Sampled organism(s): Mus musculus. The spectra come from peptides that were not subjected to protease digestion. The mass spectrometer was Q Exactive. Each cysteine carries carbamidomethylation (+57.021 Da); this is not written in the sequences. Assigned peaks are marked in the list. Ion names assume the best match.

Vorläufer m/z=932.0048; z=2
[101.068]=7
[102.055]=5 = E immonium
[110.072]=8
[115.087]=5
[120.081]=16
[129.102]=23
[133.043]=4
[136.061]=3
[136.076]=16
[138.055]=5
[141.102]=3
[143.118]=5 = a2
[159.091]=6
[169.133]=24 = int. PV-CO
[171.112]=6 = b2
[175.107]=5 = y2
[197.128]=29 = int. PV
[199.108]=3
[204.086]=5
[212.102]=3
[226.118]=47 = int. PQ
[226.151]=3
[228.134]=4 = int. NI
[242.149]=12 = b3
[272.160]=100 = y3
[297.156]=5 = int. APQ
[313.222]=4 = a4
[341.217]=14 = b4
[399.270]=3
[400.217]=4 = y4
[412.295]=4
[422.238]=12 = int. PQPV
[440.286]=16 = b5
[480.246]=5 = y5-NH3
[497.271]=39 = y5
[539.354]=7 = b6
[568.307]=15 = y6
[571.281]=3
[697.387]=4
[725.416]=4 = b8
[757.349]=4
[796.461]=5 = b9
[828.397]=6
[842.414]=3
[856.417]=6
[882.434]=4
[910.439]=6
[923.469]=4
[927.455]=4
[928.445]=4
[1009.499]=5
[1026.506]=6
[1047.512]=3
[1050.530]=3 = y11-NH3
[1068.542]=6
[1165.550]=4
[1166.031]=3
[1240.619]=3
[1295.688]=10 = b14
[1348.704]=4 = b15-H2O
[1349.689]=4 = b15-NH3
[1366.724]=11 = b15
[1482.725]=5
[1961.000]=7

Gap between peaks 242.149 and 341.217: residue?
The gap equals 99.068 and corresponds to valine (V), which has a residue mass of 99.068.

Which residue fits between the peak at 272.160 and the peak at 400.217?
The gap comes to 128.057. The residue that fits is glutamine (Q), residue mass 128.059.

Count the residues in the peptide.
Length: 20 residues.

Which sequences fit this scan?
{"GLAVVVGEAGQSNIAPQPVG": "99%"}

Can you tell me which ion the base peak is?
You are looking at y3 at m/z 272.160, which corresponds to the last 3 residues (PVG), charge 1+.

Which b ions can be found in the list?
b2, b3, b4, b5, b6, b8, b9, b14 and b15.

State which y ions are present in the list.
y2, y3, y4, y5 and y6.